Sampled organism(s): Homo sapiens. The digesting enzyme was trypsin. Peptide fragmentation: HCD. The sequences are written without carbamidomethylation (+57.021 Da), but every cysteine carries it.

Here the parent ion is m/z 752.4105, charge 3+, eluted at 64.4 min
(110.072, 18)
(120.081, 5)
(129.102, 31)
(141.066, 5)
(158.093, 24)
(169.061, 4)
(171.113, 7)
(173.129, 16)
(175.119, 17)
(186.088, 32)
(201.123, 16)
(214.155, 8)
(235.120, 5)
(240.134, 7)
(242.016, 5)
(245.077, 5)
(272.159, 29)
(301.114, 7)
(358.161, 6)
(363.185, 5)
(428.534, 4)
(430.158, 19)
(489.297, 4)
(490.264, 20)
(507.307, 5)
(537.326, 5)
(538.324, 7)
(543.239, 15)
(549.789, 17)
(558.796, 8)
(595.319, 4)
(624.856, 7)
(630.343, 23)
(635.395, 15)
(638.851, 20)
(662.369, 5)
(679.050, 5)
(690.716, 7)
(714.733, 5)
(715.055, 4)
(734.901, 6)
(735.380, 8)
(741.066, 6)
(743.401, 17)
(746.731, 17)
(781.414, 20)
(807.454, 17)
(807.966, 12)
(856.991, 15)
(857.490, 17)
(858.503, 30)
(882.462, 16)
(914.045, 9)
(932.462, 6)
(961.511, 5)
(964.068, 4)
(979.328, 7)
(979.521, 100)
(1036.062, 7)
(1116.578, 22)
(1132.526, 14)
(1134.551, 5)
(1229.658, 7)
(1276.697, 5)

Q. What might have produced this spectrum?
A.
* NADELVKQKIHPTSVISGYR (very high, 99%)

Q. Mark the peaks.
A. 175.119 y1 | 595.319 y5 | 781.414 y7 | 882.462 y8 | 979.521 y9 | 490.264 y9^2 | 1116.578 y10 | 558.796 y10^2 | 1229.658 y11 | 743.401 y13^2 | 807.454 y14^2 | 856.991 y15^2 | 690.716 y18^3 | 186.088 b2 | 301.114 b3 | 430.158 b4 | 543.239 b5 | 1276.697 b11 | 638.851 b11^2 | 961.511 y9-18 | 549.789 y10-18^2 | 734.901 y13-17^2 | 169.061 b2-17 | 630.343 b11-17^2 | 158.093 a2 | 746.731 prec-17^3 | 173.129 int IS-28 | 201.123 int IS | 235.120 int HP | 245.077 int DE | 358.161 int DEL | 507.307 int QKIH | 110.072 imm H | 857.490 y15^2 iso1